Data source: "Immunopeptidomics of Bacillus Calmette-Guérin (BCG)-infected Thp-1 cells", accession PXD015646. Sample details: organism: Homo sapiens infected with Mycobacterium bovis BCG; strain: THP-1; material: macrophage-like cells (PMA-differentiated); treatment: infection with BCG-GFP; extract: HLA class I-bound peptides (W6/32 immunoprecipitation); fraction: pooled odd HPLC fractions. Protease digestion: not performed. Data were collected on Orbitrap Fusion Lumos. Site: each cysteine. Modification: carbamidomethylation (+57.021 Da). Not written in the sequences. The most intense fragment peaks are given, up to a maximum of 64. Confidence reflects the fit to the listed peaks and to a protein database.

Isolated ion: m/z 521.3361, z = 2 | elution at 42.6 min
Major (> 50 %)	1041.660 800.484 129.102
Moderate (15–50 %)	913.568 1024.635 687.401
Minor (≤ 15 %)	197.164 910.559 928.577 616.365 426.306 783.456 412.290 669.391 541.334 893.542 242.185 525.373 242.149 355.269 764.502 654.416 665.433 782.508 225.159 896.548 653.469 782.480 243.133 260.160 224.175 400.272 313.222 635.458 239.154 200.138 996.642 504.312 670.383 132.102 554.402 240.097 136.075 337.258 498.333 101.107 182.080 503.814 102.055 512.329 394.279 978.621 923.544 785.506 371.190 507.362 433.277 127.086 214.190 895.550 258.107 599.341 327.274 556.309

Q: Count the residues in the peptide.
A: Residue count: 9.

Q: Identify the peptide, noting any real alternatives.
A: KLLAKVEQL
Certainty: 0.99

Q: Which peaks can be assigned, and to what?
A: 132.10 is y_1+, 260.16 is y_2+, 616.37 is y_5+, 687.40 is y_6+, 800.48 is y_7+, 913.57 is y_8+, 242.19 is b_2+, 355.27 is b_3+, 426.31 is b_4+, 554.40 is b_5+, 653.47 is b_6+, 782.51 is b_7+, 242.15 is y_2-H2O+, 243.13 is y_2-NH3+, 371.19 is y_3-H2O+, 599.34 is y_5-NH3+, 669.39 is y_6-H2O+, 782.48 is y_7-H2O+, 783.46 is y_7-NH3+, 895.55 is y_8-H2O+, 896.55 is y_8-NH3+, 224.18 is b_2-H2O+, 225.16 is b_2-NH3+, 337.26 is b_3-H2O+, 635.46 is b_6-H2O+, 764.50 is b_7-H2O+, 893.54 is b_8-NH3+, 101.11 is a_1+, 214.19 is a_2+, 327.27 is a_3+, 512.33 is p-H2O++, 1041.66 is p+, 200.14 is int(AK), 240.10 is int(EQ-H2O), 258.11 is int(EQ), 313.22 is int(LAK), 412.29 is int(LAKV), 102.06 is Imm-E

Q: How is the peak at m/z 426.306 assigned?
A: Ion: b_4+. m/z: 426.306. Corresponds to the first 4 residues (KLLA), charge 1+.

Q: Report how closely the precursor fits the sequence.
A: The theoretical m/z is 521.3370, which gives an error of -1.7 ppm.